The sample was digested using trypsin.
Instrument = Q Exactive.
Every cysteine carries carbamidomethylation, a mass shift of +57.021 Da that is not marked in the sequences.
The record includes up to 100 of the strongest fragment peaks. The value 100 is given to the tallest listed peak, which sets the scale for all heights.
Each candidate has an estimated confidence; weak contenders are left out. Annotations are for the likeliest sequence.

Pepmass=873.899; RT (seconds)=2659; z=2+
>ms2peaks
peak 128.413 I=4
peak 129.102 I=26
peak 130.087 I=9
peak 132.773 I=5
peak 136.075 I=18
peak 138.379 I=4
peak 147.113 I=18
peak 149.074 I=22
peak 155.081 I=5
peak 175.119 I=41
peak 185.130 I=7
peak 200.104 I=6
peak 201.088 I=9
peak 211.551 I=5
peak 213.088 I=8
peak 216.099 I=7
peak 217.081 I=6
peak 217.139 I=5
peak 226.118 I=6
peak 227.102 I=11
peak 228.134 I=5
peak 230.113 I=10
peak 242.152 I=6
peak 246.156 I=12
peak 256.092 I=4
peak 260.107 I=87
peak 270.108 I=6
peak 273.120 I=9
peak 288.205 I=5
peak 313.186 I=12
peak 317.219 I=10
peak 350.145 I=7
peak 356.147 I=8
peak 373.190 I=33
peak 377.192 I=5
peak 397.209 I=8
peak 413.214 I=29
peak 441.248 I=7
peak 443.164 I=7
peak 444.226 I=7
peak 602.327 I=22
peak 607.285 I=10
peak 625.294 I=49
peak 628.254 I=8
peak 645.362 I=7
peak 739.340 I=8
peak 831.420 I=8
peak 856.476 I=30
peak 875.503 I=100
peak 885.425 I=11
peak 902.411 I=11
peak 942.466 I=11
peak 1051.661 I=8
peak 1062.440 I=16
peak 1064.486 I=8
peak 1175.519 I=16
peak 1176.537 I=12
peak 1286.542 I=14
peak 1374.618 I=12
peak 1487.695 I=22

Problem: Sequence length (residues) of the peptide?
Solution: The peptide is 14 residues long.

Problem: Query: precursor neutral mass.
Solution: M = (m/z − 1.00728) × 2 = 1745.783 Da.

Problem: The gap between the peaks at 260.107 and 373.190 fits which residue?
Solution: With a residue mass of 113.084, leucine or isoleucine (L/I) matches the gap of 113.083.

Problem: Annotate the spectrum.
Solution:
147.113: y1
413.214: y3
625.294: y5
739.340: y6
902.411: y7
1062.440: y8
1175.519: y9
1374.618: y11
1487.695: y12
260.107: b2
373.190: b3
444.226: b4
129.102: y1-H2O
130.087: y1-NH3
607.285: y5-H2O
1286.542: y10-NH3
185.130: int LA
200.104: int AQ
213.088: int PD
242.152: int QL
313.186: int QLA
350.145: int PDH
441.248: int QLAQ
136.075: immonium Y

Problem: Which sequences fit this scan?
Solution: MQLAQLCYNPDHEK
Certainty: 99%
Next best: none found

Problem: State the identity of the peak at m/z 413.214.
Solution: The peak at m/z 413.214 is assigned to y3, which represents the last 3 residues (HEK), charge 1+.

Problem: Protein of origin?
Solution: Glutathione S-transferase mu 3 (GSTM3, A0AC11B7L1), residues 148 to 161 (not unique: other genes encoding it, 1).

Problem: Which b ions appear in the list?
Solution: b2, b3 and b4.